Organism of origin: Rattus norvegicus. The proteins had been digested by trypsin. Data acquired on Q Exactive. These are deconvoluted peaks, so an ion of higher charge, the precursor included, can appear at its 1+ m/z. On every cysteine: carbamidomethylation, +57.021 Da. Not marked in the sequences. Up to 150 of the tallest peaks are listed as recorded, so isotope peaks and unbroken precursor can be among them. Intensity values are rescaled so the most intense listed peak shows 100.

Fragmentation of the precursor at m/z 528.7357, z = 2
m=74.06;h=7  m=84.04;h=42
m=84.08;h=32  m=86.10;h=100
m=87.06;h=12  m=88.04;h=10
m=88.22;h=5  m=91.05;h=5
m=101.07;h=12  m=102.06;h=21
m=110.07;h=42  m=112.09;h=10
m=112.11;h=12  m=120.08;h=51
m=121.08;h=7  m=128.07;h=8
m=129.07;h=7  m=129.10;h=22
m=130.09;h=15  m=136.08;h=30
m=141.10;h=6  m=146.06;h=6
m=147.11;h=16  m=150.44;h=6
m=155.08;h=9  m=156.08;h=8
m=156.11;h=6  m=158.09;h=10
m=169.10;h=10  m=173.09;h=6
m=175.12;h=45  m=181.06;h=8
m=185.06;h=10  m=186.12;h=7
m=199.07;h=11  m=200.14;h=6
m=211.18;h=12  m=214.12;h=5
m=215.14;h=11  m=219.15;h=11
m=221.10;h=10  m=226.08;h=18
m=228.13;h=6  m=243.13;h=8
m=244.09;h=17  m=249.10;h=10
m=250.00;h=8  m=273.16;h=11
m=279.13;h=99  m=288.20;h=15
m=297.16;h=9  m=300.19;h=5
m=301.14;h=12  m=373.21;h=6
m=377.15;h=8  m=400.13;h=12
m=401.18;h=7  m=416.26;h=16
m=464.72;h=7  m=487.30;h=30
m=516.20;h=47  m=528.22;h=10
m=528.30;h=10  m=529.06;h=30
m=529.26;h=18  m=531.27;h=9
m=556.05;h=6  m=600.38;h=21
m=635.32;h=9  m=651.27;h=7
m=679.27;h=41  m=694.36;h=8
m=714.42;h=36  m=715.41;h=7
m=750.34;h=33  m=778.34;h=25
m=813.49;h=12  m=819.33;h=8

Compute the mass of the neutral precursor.
1055.457 Da = 2 × (m/z − 1.00728).

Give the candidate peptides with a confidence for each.
1) DREDYVPY	fairly confident, 90%

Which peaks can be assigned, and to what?
imm. E-18 84.04
a1 88.04
imm. E 102.06
imm. R-17 112.09
imm. Y 136.08
y2 279.13
b3 401.18
b4 516.20
a5 651.27
b5 679.27
a6 750.34
b6 778.34

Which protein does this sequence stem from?
Tropomodulin 3 (Tmod3, F7F0R0), residues 82 to 89.

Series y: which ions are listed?
y2.